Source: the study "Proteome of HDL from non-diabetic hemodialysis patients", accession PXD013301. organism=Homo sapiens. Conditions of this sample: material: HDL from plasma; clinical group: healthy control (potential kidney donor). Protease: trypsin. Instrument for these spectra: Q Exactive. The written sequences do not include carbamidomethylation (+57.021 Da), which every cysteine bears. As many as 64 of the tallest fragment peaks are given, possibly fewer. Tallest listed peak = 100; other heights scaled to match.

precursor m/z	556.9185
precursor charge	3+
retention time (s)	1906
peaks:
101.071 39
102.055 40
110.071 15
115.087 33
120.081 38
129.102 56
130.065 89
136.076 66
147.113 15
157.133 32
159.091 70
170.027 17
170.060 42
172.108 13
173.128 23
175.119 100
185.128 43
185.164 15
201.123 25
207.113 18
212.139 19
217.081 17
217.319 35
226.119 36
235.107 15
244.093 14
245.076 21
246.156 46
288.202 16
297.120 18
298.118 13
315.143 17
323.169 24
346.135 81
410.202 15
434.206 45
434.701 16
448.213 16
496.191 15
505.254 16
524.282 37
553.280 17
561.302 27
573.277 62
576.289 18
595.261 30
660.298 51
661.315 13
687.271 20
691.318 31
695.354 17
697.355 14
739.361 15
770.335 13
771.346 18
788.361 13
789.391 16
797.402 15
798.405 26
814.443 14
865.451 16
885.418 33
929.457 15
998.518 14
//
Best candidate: WQQDEPPQSPWDR (confidence 0.99)
PTMs: none
Chemical formula: C74H101N21O24
Source protein: Apolipoprotein A-I (APOA1, P02647)
Position in protein: 22-34
Assigned peaks: [(101.071, "imm. Q"), (102.055, "imm. E"), (159.091, "imm. W"), (175.119, "y1"), (298.118, "b2-NH3"), (315.143, "b2"), (323.169, "internal PPQ"), (410.202, "internal PPQS"), (434.206, "y7-H2O++"), (434.701, "y7-NH3++"), (573.277, "y4"), (660.298, "y5"), (687.271, "b5"), (771.346, "y6-NH3"), (788.361, "y6"), (885.418, "y7")]